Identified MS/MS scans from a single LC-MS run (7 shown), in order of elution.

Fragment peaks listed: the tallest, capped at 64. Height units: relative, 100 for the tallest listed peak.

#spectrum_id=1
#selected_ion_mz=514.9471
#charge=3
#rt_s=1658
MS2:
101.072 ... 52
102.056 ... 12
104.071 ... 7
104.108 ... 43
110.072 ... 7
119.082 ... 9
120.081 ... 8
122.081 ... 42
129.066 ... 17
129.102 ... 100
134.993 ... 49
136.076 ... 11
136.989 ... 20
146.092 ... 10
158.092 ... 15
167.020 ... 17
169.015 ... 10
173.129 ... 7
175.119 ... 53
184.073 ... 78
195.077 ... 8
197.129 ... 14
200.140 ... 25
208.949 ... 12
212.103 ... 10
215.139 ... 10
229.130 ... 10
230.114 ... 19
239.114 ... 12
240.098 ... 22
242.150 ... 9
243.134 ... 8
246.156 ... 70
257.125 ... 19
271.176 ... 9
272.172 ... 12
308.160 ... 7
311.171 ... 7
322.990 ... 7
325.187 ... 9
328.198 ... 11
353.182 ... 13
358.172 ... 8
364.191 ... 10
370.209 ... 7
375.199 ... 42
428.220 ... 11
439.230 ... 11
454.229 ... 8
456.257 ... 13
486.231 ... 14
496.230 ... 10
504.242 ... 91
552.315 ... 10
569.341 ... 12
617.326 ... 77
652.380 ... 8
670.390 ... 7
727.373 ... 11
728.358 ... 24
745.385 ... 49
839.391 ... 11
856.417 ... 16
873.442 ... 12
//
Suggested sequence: AKQQLTQQLEEAR [98%]
Error: +2.1 ppm
Matched intensity: 57%
Cleavages seen: 11 of 12
Fragment ions: immonium Q at 101.072, immonium E at 102.056, y1-17 at 158.092, y1 at 175.119, internal-LT-18 at 197.129, b2 at 200.140, internal-TQ-18 at 212.103, internal-LT at 215.139, y2-17 at 229.130, internal-TQ at 230.114, internal-QL at 242.150, internal-LE at 243.134, y2 at 246.156, internal-QQ at 257.125, b3-17 at 311.171, b3 at 328.198, y3-17 at 358.172, y6-18^2 at 364.191, internal-QQL at 370.209, y3 at 375.199, y7-18^2 at 428.220, b4-17 at 439.230, b4 at 456.257, y4-18 at 486.231, y4 at 504.242, b5-17 at 552.315, b5 at 569.341, y5 at 617.326, b6-18 at 652.380, b6 at 670.390, y6-18 at 727.373, y6-17 at 728.358, y6 at 745.385, y7-17 at 856.417, y7 at 873.442

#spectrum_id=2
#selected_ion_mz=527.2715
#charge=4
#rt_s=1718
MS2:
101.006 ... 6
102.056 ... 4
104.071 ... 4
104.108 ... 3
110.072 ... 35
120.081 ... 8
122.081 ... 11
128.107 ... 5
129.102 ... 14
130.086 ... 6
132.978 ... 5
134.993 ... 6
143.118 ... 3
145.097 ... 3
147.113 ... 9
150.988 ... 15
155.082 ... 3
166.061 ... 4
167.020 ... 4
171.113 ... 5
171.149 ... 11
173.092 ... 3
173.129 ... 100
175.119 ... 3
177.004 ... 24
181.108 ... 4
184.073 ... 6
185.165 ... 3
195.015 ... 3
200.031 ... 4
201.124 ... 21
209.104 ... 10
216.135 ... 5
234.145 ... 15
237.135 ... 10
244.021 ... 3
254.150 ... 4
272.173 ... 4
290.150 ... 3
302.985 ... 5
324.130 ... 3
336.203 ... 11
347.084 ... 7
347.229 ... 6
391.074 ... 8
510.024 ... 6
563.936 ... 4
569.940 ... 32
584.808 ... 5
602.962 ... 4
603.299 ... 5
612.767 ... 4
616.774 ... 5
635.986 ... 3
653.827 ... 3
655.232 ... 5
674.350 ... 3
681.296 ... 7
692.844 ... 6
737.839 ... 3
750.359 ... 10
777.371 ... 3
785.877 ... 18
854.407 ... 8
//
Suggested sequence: SLVVHADTDDLGRGGHELSK [99%]
Error: +3.2 ppm
Matched intensity: 63%
Cleavages seen: 10 of 19
Fragment ions: immonium E at 102.056, immonium H at 110.072, y1-18 at 129.102, y1-17 at 130.086, internal-LG-28 at 143.118, y1 at 147.113, internal-LG at 171.113, a2 at 173.129, internal-HA-28 at 181.108, b2 at 201.124, internal-HA at 209.104, y2-18 at 216.135, y2 at 234.145, internal-VH at 237.135, internal-HAD at 324.130, internal-VVH at 336.203, y3 at 347.229, y16^3 at 569.940, y11^2 at 584.808, y17^3 at 602.962, b12-18^2 at 603.299, y18^3 at 635.986, y13^2 at 692.844, y14^2 at 750.359, y15-17^2 at 777.371, y15^2 at 785.877, y16^2 at 854.407

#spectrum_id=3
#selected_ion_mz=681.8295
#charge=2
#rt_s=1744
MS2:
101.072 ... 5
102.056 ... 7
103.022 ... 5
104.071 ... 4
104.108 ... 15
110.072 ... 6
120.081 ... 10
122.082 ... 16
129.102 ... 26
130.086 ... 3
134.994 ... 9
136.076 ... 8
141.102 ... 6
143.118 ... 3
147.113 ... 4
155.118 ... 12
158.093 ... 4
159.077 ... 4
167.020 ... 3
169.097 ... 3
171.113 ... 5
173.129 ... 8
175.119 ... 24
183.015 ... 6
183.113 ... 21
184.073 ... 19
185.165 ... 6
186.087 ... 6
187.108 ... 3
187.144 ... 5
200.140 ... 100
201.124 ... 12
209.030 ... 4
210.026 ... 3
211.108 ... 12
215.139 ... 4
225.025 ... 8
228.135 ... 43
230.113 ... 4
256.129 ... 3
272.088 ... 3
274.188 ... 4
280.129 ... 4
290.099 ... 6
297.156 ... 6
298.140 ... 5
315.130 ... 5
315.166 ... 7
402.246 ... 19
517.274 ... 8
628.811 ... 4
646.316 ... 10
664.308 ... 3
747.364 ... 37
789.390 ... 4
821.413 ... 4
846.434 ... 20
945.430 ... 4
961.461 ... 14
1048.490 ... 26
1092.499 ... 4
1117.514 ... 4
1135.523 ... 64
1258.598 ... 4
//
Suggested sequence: NLSSDVTEDQVR [99%]
Error: +1.6 ppm
Matched intensity: 65%
Cleavages seen: 10 of 11
Fragment ions: immonium Q at 101.072, immonium E at 102.056, y1-17 at 158.093, internal-LS-28 at 173.129, y1 at 175.119, internal-LS-18 at 183.113, a2 at 200.140, internal-LS at 201.124, b2-17 at 211.108, b2 at 228.135, internal-SSD-18 at 272.088, y2 at 274.188, internal-SSD at 290.099, b3-18 at 297.156, b3-17 at 298.140, b3 at 315.166, y3 at 402.246, y4 at 517.274, y5 at 646.316, y6 at 747.364, y7 at 846.434, y8 at 961.461, y9 at 1048.490, y10-18 at 1117.514, y10 at 1135.523

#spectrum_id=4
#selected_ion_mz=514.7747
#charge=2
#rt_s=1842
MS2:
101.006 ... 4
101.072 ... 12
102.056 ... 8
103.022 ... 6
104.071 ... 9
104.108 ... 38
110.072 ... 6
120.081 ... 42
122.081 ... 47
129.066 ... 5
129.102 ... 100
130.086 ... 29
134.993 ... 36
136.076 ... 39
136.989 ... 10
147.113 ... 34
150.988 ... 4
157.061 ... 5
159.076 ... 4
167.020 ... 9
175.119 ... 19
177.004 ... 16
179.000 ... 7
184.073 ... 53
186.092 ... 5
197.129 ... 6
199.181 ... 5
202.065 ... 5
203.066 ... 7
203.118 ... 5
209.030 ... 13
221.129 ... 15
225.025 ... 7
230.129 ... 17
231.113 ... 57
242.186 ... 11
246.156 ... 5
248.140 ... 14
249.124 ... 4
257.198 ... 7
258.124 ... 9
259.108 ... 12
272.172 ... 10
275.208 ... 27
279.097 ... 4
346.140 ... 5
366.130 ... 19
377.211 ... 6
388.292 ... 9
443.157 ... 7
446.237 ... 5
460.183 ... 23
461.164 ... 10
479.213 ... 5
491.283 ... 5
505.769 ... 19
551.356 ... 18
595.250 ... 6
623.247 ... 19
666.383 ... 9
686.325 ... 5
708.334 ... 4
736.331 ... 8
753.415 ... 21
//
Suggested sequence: QFSDYLKK [99%]
Error: +1.0 ppm
Matched intensity: 50%
Cleavages seen: 6 of 7
Fragment ions: a1 at 101.072, immonium F at 120.081, y1-18 at 129.102, y1-17 at 130.086, immonium Y at 136.076, y1 at 147.113, a2 at 248.140, y2-18 at 257.198, b2-18 at 258.124, b2-17 at 259.108, y2 at 275.208, b3-17 at 346.140, internal-SDY at 366.130, y6^2 at 377.211, y3 at 388.292, b4-18 at 460.183, b4-17 at 461.164, internal-SDYL at 479.213, precursor-18^2 at 505.769, y4 at 551.356, b5-18 at 623.247, y5 at 666.383, b6-18 at 736.331, y6 at 753.415

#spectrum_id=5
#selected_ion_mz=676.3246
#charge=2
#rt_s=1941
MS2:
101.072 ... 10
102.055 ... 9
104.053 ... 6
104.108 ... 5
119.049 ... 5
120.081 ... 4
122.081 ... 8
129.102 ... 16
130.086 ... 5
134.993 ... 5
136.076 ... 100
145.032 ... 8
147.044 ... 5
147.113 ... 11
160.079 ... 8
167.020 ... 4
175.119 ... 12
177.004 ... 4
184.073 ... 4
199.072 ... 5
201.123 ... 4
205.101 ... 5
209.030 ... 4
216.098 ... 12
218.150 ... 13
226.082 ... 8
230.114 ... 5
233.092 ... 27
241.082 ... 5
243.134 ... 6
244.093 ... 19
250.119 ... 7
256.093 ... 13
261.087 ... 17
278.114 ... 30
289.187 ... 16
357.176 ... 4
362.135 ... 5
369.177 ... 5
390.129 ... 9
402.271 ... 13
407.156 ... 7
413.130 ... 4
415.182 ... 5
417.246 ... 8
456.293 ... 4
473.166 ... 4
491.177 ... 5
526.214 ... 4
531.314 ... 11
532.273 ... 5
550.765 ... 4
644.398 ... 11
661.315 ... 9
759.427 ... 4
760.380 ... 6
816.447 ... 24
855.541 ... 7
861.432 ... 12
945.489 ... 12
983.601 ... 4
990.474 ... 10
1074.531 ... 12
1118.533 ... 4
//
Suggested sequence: YNEEGDIELAAK [99%]
Error: +3.2 ppm
Matched intensity: 59%
Cleavages seen: 10 of 11
Fragment ions: immonium E at 102.055, y1-18 at 129.102, y1-17 at 130.086, immonium Y at 136.076, y1 at 147.113, y2-17 at 201.123, internal-NE-28 at 216.098, y2 at 218.150, internal-NE-18 at 226.082, internal-IE at 243.134, internal-NE at 244.093, a2 at 250.119, b2-17 at 261.087, b2 at 278.114, y3 at 289.187, b3-17 at 390.129, y4 at 402.271, b3 at 407.156, internal-EGDI at 415.182, y5 at 531.314, y6 at 644.398, y7 at 759.427, y8 at 816.447, y9 at 945.489, y10 at 1074.531
Another precursor seems to contribute: MTQETVEDLER (2+), giving y1 at 175.119, y3 at 417.246, y4 at 532.273, y5 at 661.315, y6 at 760.380, y7 at 861.432, y8 at 990.474, y9 at 1118.533

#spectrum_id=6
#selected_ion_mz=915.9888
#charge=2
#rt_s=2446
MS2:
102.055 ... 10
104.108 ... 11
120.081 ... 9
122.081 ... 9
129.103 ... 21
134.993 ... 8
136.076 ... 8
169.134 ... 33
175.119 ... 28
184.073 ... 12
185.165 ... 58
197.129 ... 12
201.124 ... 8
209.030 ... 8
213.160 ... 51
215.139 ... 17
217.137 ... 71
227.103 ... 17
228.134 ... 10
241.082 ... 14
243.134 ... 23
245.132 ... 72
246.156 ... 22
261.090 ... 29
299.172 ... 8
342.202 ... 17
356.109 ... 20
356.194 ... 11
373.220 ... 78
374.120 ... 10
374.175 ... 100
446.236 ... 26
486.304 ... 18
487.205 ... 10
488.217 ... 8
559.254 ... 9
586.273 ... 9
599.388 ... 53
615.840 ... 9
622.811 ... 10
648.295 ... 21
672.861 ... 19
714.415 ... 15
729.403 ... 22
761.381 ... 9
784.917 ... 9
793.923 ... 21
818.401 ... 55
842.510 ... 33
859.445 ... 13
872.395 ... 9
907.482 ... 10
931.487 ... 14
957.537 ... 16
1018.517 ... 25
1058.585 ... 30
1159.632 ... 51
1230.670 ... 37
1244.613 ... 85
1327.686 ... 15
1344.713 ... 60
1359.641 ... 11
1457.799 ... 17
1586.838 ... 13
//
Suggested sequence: IMEINATTDKDLLPTR [99%]
Error: +4.0 ppm
Matched intensity: 59%
Cleavages seen: 14 of 15
Fragment ions: immonium E at 102.055, y1 at 175.119, internal-EI-28 at 215.139, a2 at 217.137, internal-IN at 228.134, internal-EI at 243.134, b2 at 245.132, internal-ME at 261.090, internal-INA at 299.172, y3-17 at 356.194, y3 at 373.220, b3 at 374.175, y4 at 486.304, internal-MEIN at 488.217, y5 at 599.388, y11^2 at 615.840, y12^2 at 672.861, y6 at 714.415, y13^2 at 729.403, y14-18^2 at 784.917, y14^2 at 793.923, y7 at 842.510, y15^2 at 859.445, y8 at 957.537, y9 at 1058.585, y10 at 1159.632, y11 at 1230.670, y12-17 at 1327.686, y12 at 1344.713, y13 at 1457.799, y14 at 1586.838
Another precursor seems to contribute: VLEEDPESLGLSDAEAR (2+), giving b2 at 213.160, y2 at 246.156, b3 at 342.202, y4 at 446.236, b5 at 586.273, y6 at 648.295, y7 at 761.381, y8 at 818.401, y9 at 931.487, y10 at 1018.517, y12 at 1244.613, y13 at 1359.641

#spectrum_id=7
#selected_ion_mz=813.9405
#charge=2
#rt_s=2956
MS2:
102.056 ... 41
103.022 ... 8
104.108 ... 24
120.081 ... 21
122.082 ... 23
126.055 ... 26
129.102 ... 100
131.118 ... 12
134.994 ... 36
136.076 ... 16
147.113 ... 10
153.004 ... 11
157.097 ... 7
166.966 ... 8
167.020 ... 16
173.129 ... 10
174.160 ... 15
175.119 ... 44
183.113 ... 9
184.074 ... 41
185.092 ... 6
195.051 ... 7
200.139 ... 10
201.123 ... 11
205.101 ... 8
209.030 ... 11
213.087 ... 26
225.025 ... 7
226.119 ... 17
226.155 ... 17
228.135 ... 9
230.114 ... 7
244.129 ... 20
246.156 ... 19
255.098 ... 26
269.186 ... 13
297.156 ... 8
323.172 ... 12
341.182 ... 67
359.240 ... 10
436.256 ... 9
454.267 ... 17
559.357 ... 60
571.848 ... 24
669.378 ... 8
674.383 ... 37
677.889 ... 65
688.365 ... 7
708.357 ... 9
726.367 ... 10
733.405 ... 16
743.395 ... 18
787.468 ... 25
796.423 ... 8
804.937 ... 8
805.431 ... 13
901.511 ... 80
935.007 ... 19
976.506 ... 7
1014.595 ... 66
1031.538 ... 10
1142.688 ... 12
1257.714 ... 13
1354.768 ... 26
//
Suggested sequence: [Acetyl]-TEPDKLNIDSIIAR [99%]
Error: +2.5 ppm
Matched intensity: 59%
Cleavages seen: 11 of 13
Fragment ions: immonium E at 102.056, internal-SI-28 at 173.129, y1 at 175.119, internal-SI-18 at 183.113, internal-PD-28 at 185.092, internal-LN-28 at 200.139, internal-SI at 201.123, internal-PD at 213.087, internal-LN at 228.135, internal-DK at 244.129, y2 at 246.156, b2-18 at 255.098, internal-PDK at 341.182, y3 at 359.240, internal-PDKL at 454.267, y5 at 559.357, y10^2 at 571.848, y12-17^2 at 669.378, y6 at 674.383, y12^2 at 677.889, b6-18 at 708.357, b6 at 726.367, y13-18^2 at 733.405, y7 at 787.468, precursor-18^2 at 804.937, precursor-17^2 at 805.431, y8 at 901.511, y9 at 1014.595, y10 at 1142.688, y11 at 1257.714, y12 at 1354.768

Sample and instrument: This sample is of Macrostomum lignano origin. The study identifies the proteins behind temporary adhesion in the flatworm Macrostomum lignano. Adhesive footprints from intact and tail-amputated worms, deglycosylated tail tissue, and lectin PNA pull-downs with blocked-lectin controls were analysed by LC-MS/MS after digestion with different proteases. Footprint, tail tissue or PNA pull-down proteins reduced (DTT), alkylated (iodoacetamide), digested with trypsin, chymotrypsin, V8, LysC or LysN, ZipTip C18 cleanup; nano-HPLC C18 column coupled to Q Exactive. Recorded for this sample: strain: DV1. Cleavage enzyme: trypsin. Mass spectrometer Q Exactive, fragmentation HCD.